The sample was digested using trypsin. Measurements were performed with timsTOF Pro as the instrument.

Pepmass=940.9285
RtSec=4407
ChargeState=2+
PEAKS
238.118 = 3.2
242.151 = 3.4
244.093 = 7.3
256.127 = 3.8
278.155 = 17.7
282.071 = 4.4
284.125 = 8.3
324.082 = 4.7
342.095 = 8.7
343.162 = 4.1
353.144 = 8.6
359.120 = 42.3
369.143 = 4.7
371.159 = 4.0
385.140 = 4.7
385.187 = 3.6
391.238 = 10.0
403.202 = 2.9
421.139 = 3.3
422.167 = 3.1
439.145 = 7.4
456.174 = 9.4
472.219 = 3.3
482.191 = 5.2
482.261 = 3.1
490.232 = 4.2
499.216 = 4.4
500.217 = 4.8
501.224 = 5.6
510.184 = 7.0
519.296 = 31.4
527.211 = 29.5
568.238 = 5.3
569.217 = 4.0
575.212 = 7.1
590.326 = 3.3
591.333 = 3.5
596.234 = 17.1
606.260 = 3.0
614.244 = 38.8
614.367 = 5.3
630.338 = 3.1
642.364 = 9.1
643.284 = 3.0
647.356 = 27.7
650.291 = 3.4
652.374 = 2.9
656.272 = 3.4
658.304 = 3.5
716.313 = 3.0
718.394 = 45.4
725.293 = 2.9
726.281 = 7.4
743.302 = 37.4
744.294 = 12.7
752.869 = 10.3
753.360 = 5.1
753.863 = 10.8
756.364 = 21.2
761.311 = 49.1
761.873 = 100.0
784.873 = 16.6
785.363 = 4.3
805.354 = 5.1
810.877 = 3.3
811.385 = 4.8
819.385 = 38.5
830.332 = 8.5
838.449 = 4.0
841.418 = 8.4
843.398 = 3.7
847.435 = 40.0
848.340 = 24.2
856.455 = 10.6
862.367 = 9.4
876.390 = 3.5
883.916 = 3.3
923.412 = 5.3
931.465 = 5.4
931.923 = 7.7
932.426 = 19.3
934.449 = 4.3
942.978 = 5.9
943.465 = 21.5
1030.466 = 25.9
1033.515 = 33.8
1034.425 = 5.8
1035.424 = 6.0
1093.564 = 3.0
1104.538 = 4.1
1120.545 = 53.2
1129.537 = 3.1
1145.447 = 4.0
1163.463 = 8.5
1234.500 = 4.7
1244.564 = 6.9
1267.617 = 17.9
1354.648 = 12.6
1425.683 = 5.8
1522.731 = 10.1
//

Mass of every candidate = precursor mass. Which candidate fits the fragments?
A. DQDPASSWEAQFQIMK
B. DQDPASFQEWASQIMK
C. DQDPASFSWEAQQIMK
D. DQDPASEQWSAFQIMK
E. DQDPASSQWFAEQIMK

Answer: C (DQDPASFSWEAQQIMK). How many b and y ions does each candidate match? 14 for A, 16 for B, 24 for C, 14 for D and 14 for E.

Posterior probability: 99%
Fragment assignments: 242.151 (internal-QI); 244.093 (b2); 278.155 (y2); 284.125 (internal-DPA); 342.095 (b3-17); 359.120 (b3); 371.159 (internal-DPAS); 391.238 (y3); 439.145 (b4-17); 456.174 (b4); 490.232 (internal-PASFS); 499.216 (a5); 510.184 (b5-17); 519.296 (y4); 527.211 (b5); 596.234 (b6-18); 614.244 (b6); 647.356 (y5); 718.394 (y6); 743.302 (b7-18); 752.869 (y13-18(2+)); 753.360 (y13-17(2+)); 761.311 (b7); 761.873 (y13(2+)); 810.877 (y14-17(2+)); 811.385 (y14-17(2+)+i); 819.385 (y14(2+)); 830.332 (b8-18); 847.435 (y7); 848.340 (b8); 931.923 (p-18(2+)); 1033.515 (y8); 1034.425 (b9); 1035.424 (b9+i); 1120.545 (y9); 1145.447 (b10-18); 1163.463 (b10); 1234.500 (b11); 1267.617 (y10); 1354.648 (y11); 1425.683 (y12); 1522.731 (y13)